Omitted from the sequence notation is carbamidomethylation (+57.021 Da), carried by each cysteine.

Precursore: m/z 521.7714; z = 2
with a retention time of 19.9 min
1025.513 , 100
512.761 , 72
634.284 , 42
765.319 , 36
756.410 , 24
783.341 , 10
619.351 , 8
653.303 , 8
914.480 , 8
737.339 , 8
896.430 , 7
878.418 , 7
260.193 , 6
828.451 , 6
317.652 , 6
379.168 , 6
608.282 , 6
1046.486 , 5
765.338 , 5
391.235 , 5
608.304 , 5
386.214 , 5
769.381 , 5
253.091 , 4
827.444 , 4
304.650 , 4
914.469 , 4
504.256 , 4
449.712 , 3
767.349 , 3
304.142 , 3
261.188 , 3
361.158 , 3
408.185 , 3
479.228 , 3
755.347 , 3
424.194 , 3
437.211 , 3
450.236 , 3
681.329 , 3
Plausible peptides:
1) QSAHDLMIK (99%)
Theoretical neutral mass: 1041.5277 Da | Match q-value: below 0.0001 | From protein: Uncharacterized protein (SAMN05444388_11124, A0A1M5T826) | Location: 283-291 | Protein's organism: Flavobacterium johnsoniae | Measured neutral mass: 1041.528 Da
Peak labels: {"internal HD": 253.091, "y2+": 260.193, "b6-H2O++": 317.652, "y3+": 391.235, "b4+": 424.194, "internal AHDL": 437.211, "precursor-H2O++": 512.761, "y5+": 619.351, "b6-H2O+": 634.284, "a7+": 755.347, "y6+": 756.410, "b7-H2O+": 765.338, "b7+": 783.341, "y7+": 827.444, "b8-H2O+": 878.418, "b8+": 896.430, "y8+": 914.480}

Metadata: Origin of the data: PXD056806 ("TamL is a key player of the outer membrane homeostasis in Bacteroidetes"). The sample was sourced from Flavobacterium johnsoniae. The sample: medium: CYE medium. Enzymatic digestion was performed using trypsin. Instrument: timsTOF Pro.